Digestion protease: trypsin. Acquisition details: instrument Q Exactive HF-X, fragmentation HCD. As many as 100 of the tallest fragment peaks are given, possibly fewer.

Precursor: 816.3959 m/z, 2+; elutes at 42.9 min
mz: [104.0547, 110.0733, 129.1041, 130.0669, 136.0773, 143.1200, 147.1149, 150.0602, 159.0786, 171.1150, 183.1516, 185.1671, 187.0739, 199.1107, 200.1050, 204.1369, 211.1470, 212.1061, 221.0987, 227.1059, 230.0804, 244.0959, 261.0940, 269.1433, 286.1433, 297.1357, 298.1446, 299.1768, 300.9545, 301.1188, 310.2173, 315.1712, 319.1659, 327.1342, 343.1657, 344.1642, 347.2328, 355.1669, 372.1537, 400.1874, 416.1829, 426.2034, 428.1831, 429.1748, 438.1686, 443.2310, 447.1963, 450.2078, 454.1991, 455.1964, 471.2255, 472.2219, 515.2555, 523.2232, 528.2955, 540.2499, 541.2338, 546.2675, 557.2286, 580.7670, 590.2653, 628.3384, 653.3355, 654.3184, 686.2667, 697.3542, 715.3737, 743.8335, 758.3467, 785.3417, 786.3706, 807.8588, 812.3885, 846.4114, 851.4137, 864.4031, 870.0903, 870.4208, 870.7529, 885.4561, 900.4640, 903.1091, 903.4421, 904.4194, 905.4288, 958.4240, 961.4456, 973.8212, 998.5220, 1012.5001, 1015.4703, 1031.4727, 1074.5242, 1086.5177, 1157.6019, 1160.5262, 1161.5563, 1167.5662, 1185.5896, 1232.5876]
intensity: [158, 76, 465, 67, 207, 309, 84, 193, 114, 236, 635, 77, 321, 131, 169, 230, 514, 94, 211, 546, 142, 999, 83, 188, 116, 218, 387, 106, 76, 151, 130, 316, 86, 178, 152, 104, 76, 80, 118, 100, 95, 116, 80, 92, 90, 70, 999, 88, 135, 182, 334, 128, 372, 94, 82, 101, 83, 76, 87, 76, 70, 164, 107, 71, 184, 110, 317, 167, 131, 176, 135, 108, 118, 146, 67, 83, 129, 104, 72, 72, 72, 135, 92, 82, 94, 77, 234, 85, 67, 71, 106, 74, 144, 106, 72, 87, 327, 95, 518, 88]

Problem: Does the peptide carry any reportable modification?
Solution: The answer is no.

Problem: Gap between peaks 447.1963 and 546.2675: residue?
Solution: Gap: 99.0712 | Match: valine (V) | Residue mass: 99.0684

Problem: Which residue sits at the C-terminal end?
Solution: Methionine, i.e. M.

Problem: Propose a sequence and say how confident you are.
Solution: AVDNASIDGDKVPEAM (firm)

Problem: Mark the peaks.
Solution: 104.0547 = Imm-M; 143.1200 = a2; 150.0602 = y1; 171.1150 = b2; 221.0987 = y2; 286.1433 = b3; 298.1446 = int(PEA); 301.1188 = int(DNA); 400.1874 = b4; 416.1829 = int(DGDK); 443.2310 = a5; 447.1963 = y4; 454.1991 = b5-NH3; 471.2255 = b5; 472.2219 = y9-H2O^2; 540.2499 = b6-H2O; 541.2338 = b6-NH3; 546.2675 = y5; 653.3355 = b7-H2O; 654.3184 = b7-NH3; 786.3706 = b8; 846.4114 = y8; 958.4240 = b10; 961.4456 = y9; 1074.5242 = y10; 1086.5177 = b11; 1161.5563 = y11; 1167.5662 = b12-H2O; 1185.5896 = b12; 1232.5876 = y12

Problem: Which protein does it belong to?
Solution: Trigger factor (tig, A0AB35FYB7, Leuconostoc gelidum), residues 298 to 313; it is shared, with other genes numbering 1.